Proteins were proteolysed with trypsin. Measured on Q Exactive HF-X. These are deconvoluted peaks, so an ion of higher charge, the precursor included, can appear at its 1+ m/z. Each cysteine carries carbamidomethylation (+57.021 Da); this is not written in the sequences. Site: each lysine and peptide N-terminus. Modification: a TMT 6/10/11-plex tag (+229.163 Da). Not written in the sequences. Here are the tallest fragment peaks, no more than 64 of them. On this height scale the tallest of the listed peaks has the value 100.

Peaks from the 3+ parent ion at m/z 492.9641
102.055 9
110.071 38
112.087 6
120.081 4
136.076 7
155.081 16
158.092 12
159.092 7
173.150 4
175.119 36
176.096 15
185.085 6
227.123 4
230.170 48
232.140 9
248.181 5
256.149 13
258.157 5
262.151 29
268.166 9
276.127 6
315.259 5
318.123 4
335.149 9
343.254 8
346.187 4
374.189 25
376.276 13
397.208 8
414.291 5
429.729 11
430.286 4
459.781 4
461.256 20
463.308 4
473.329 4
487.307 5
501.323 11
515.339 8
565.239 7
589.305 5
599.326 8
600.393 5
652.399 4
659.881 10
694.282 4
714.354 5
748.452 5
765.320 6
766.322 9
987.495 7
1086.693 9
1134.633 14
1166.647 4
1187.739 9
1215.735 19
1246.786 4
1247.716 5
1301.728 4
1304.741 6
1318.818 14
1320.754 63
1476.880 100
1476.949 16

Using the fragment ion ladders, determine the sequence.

Precursor m/z 492.9641, charge 3+, neutral mass 1475.870 Da.

y series | from C-terminus | start H2O + H+ (19.018):
y1 175.119: +156.101 = R
y2 262.151: +87.032 = S
y4 748.452: +486.301 = maybe E + K(+229.16); order not shown
y(n) 1134.633: +386.181 = residues left unassigned
From: last y ion; to: whole peptide (MH+); difference: 342.24 = L/I with the terminal +229.16

Take a proton (1.007) as the start and read the b series from the N-terminus:
b1 343.254: +342.247 = L/I with the terminal +229.16
b2 430.286: +87.032 = S
b3 501.323: +71.037 = A
b4 600.393: +99.070 = V
b6 1086.693: +486.300 = maybe E + K(+229.16); order not shown
b7 1215.735: +129.042 = E
Delta (MH+ - H2O - last b): 243.13 = maybe R + S; order not shown

Across the two ladders, b 600.393 to the complement of y 748.452: 129.04 = E
Across the two ladders, b 1086.693 to the complement of y 748.452: 357.26 = K(+229.16)

LSAVEKESR matches; calculated mass 1475.871 Da. These steps cannot tell L from I.

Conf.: almost certain, 99%
Labelled peaks:
E immonium	102.055
R-NH3 immonium	112.087
y1-NH3	158.092
y1	175.119
tag ion	230.170
y2	262.151
a1	315.259
b1	343.254
b2	430.286
a3	473.329
b3	501.323
b4	600.393
y4	748.452
b6	1086.693
y8	1134.633
a7	1187.739
b7	1215.735
parent	1476.880